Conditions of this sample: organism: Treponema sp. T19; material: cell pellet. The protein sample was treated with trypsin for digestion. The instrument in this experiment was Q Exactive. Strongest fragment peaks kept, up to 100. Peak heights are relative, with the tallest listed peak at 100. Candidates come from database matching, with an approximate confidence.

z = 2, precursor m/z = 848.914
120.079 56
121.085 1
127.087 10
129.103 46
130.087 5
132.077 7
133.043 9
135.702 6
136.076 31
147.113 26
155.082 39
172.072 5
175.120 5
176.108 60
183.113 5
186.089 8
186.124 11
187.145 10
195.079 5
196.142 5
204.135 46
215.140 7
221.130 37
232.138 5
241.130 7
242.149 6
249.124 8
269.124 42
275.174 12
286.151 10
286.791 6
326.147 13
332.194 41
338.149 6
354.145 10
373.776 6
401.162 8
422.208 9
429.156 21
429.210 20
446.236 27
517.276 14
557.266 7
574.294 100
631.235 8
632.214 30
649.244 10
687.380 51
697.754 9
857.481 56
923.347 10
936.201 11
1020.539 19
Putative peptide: FTPGNC(cam)YGIIGANGAGK
Est. probability: 99%
Calculated mass: 1695.8039 Da
Share of listed intensity explained: 75%
Backbone bonds with an ion: 11 of 16
Source protein: Probable ATP-binding protein YbiT (HMPREF9195_00952, A0AA87NUV7)
Precursor neutral mass: 1695.813 Da
Order not fixed by the main ion series: F1-T2, P3-C6, G8-I9
Identified fragments:
147.113: y1
204.135: y2
275.174: y3
332.194: y4
446.236: y5
517.276: y6
574.294: y7
687.380: y8
857.481: y10
1020.539: y11
249.124: b2
129.103: y1-H2O
130.087: y1-NH3
186.124: y2-H2O
429.210: y5-NH3
557.266: y7-NH3
221.130: a2
127.087: internal PG-CO
155.082: internal PG
172.072: internal GN
186.089: internal AN
242.149: internal IGA
269.124: internal PGN
429.156: internal PGNC(cam)
649.244: internal PGNC(cam)YG
120.079: imm. F
133.043: imm. C(cam)
136.076: imm. Y